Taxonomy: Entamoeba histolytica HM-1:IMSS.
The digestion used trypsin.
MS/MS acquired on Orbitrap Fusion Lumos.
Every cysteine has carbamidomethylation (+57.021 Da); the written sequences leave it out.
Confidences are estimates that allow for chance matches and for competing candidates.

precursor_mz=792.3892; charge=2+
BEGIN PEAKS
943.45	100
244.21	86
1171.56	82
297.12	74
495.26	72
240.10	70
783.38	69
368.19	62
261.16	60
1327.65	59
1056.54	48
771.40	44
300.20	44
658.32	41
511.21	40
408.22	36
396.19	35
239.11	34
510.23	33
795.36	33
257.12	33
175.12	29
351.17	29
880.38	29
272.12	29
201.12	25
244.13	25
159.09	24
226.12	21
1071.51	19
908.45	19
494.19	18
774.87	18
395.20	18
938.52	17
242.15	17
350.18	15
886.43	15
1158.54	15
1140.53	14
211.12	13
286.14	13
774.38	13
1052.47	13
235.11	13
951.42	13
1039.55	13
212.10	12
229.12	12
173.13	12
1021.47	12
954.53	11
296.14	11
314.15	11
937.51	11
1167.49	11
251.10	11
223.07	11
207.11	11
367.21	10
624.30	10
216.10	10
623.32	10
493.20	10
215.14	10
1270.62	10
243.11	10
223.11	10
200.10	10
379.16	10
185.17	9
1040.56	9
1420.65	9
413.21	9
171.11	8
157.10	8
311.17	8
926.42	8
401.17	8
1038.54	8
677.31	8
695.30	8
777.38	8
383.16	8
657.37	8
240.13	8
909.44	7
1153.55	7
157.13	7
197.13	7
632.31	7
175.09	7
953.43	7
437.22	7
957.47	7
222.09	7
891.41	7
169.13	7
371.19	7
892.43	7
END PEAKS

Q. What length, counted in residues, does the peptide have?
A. Residue count: 14.

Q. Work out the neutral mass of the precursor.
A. 1582.764 Da; that is (m/z − 1.00728) times 2.

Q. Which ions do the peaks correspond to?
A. 261.16 (y2 +NK); 408.22 (y3 +F); 495.26 (y4 +S); 658.32 (y5 +Y); 771.40 (y6 +L); 886.43 (y7 +D); 943.45 (y8 +G); 1056.54 (y9 +L); 1171.56 (y10 +D); 1270.62 (y11 +V); 1327.65 (y12 +G); 257.12 (b2 +QQ); 314.15 (b3 +G); 413.21 (b4 +V); 244.13 (y2-NH3); 926.42 (y8-NH3); 1153.55 (y10-H2O); 239.11 (b2-H2O); 240.10 (b2-NH3); 296.14 (b3-H2O); 297.12 (b3-NH3); 395.20 (b4-H2O); 396.19 (b4-NH3); 510.23 (b5-H2O); 511.21 (b5-NH3); 623.32 (b6-H2O); 624.30 (b6-NH3); 795.36 (b8-H2O); 908.45 (b9-H2O); 1071.51 (b10-H2O); 1158.54 (b11-H2O); 1420.65 (b13-NH3); 783.38 (p-H2O^2+); 157.10 (internal-GV); 171.11 (internal-LG); 201.12 (internal-DL-CO); 207.11 (internal-SF-CO); 223.11 (internal-YS-CO); 229.12 (internal-DL); 235.11 (internal-SF); 251.10 (internal-YS); 272.12 (internal-GVD); 286.14 (internal-DLG); 401.17 (internal-DLGD)

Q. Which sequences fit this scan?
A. QQGVDLGDLYSFNK
Certainty: firm, 99%
Close rivals: nothing close

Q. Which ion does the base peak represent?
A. At m/z 943.45 the ion is y8, which denotes the last 8 residues (GDLYSFNK), charge 1+.

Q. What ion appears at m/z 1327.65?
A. The peak at m/z 1327.65 belongs to y12, i.e. the last 12 residues (GVDLGDLYSFNK), charge 1+.

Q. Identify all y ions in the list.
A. y2, y3, y4, y5, y6, y7, y8, y9, y10, y11 and y12.